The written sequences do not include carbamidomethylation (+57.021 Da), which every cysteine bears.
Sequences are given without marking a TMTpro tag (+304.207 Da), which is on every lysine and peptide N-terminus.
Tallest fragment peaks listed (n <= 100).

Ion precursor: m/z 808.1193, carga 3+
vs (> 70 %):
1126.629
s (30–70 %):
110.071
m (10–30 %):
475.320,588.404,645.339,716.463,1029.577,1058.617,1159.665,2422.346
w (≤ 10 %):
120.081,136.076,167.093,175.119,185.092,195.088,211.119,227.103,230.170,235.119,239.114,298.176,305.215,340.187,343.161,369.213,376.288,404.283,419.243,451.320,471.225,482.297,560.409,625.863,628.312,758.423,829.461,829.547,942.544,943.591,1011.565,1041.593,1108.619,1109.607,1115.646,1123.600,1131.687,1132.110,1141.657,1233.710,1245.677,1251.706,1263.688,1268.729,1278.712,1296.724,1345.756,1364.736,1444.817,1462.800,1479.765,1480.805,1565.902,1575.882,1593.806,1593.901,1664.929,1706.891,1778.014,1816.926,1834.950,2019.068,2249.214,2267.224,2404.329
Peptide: VAIQLNDTHPSLAIPELMR
Reliability: almost certain, 99%
PTMs: only the fixed ones; Elemental formula: C101[13C]7H181N27[15N]2O31S; Observed mass: 2421.336 Da
Peak labels:
m/z 110.071: Imm-H
m/z 175.119: y1
m/z 185.092: PS internal
m/z 211.119: TH-CO internal
m/z 227.103: PE internal
m/z 235.119: HP internal
m/z 239.114: TH internal
m/z 298.176: PSL internal
m/z 305.215: tag ion
m/z 340.187: IPE internal
m/z 343.161: LND internal
m/z 369.213: PSLA internal
m/z 376.288: a1
m/z 404.283: b1
m/z 419.243: y3
m/z 471.225: PELM internal
m/z 475.320: b2
m/z 482.297: PSLAI internal
m/z 560.409: a3
m/z 588.404: b3
m/z 628.312: y5-NH3
m/z 645.339: y5
m/z 716.463: b4
m/z 758.423: y6
m/z 829.461: y7
m/z 829.547: b5
m/z 942.544: y8
m/z 943.591: b6
m/z 1011.565: y9-H2O
m/z 1029.577: y9
m/z 1041.593: b7-NH3
m/z 1058.617: b7
m/z 1108.619: y10-H2O
m/z 1109.607: y10-NH3
m/z 1126.629: y10
m/z 1141.657: b8-H2O
m/z 1159.665: b8
m/z 1245.677: y11-H2O
m/z 1263.688: y11
m/z 1268.729: a9
m/z 1278.712: b9-H2O
m/z 1296.724: b9
m/z 1364.736: y12
m/z 1462.800: b11-H2O
m/z 1479.765: y13
m/z 1480.805: b11
m/z 1565.902: a12
m/z 1575.882: b12-H2O
m/z 1593.806: y14
m/z 1593.901: b12
m/z 1664.929: b13
m/z 1706.891: y15
m/z 1778.014: b14
m/z 1816.926: y16-H2O
m/z 1834.950: y16
m/z 2019.068: y18
m/z 2422.346: precursor

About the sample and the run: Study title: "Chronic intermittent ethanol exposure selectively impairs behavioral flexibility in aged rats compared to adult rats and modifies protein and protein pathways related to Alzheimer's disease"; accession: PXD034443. The biological source of the sample is Rattus norvegicus. Sample details: material: hippocampus; time: young adult (8 weeks old at start); tmt mix: ethanol gavage and water gavage rats; fraction: 7. Enzyme: trypsin. Instrument for these spectra: Q Exactive HF.